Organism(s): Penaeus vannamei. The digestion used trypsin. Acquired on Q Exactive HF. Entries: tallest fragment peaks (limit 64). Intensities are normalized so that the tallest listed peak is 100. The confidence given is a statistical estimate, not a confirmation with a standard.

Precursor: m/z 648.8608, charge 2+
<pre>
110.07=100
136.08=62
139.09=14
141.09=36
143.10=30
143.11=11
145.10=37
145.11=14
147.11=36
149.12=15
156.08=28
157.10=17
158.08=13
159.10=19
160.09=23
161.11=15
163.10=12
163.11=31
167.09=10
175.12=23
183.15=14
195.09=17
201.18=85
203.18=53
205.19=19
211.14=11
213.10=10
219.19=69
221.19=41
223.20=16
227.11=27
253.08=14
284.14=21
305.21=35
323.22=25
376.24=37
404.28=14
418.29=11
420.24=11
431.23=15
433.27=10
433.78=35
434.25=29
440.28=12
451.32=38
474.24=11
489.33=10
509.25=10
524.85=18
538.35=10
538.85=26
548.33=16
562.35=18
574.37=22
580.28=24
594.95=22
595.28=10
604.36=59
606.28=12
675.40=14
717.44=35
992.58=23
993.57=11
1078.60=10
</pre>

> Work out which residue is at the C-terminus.
A (alanine).

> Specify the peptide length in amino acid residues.
A total of 10 residues.

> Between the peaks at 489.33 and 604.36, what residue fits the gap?
Subtraction gives 115.03, which matches the residue mass of aspartate (D) (115.03).

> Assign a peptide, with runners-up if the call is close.
[iTRAQ8plex]-AIDIPAQGHA [very high, 98%]

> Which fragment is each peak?
227.11 is y2 | 284.14 is y3 | 580.28 is y6 | 376.24 is b1 | 489.33 is b2 | 604.36 is b3 | 717.44 is b4 | 110.07 is immonium H | 305.21 is cleaved tag